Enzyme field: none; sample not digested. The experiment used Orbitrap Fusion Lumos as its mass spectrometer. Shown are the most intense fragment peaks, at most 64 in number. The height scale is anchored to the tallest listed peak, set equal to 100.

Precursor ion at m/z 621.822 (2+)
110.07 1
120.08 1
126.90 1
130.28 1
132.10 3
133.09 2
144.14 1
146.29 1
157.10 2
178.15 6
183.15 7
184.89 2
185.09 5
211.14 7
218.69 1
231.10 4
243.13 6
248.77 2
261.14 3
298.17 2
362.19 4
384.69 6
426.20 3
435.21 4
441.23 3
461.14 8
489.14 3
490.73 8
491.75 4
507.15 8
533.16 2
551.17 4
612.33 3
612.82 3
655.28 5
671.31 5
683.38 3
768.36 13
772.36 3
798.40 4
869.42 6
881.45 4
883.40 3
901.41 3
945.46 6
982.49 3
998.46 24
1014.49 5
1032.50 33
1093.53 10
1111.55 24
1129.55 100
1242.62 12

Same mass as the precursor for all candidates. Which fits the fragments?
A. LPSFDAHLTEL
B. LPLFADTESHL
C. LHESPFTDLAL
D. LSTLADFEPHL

Option A, LPSFDAHLTEL. b and y ion matches: 18 for A, 6 for B, 3 for C and 3 for D.

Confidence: 99%
What each peak is:
| m/z | ion |
|---|---|
| 110.07 | immonium H |
| 120.08 | immonium F |
| 132.10 | y1 |
| 157.10 | int(PS-CO) |
| 183.15 | a2 |
| 185.09 | int(PS) |
| 211.14 | b2 |
| 231.10 | int(TE) |
| 243.13 | y2-H2O |
| 261.14 | y2 |
| 298.17 | b3 |
| 362.19 | y3 |
| 384.69 | b7++ |
| 441.23 | b8++ |
| 491.75 | b9++ |
| 612.33 | y5 |
| 612.82 | parent-H2O++ |
| 655.28 | int(PSFDAH) |
| 683.38 | y6 |
| 768.36 | b7 |
| 798.40 | y7 |
| 881.45 | b8 |
| 945.46 | y8 |
| 982.49 | b9 |
| 1014.49 | y9-H2O |
| 1032.50 | y9 |
| 1093.53 | b10-H2O |
| 1111.55 | b10 |
| 1129.55 | y10 |
| 1242.62 | parent |